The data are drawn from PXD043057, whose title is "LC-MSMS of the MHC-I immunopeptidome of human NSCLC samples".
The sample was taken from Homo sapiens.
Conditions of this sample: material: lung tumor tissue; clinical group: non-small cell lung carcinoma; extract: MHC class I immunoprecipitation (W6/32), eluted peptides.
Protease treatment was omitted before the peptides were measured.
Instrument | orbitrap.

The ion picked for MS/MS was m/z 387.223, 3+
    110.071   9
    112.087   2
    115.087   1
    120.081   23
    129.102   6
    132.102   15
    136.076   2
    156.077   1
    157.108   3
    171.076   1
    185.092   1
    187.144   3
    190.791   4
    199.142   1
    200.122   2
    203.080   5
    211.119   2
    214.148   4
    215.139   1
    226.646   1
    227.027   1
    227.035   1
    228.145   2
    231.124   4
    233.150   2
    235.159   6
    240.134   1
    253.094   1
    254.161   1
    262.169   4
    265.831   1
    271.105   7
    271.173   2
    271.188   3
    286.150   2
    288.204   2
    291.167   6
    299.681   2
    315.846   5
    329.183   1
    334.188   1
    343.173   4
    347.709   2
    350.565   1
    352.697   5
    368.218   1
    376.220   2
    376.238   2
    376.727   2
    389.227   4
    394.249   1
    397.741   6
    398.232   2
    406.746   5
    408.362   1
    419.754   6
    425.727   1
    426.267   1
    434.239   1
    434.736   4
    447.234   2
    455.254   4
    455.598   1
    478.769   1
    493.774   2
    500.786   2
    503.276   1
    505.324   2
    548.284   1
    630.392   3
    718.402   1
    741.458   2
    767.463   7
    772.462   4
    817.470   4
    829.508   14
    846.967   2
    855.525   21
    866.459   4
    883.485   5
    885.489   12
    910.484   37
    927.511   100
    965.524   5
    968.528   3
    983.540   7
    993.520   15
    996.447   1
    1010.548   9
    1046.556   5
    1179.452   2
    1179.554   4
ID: RRRELTDTL [confident]
Elemental formula: C47H86N18O16
Calculated mass: 1158.6469 Da
Share of listed intensity explained: 43%
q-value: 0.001
Source protein: Protein c-Fos (FOS, P01100)
Position in protein: 157-165
Species: Homo sapiens
Ions assigned: 132.102 (y1) | 233.150 (y2) | 157.108 (b2^2) | 235.159 (b3^2) | 299.681 (b4^2) | 406.746 (b6^2) | 927.511 (b7) | 215.139 (y2-18) | 226.646 (b3-17^2) | 291.167 (b4-17^2) | 347.709 (b5-17^2) | 397.741 (b6-18^2) | 398.232 (b6-17^2) | 910.484 (b7-17) | 455.254 (b7-18^2) | 1010.548 (b8-18) | 286.150 (RE internal) | 112.087 (R-17 immonium)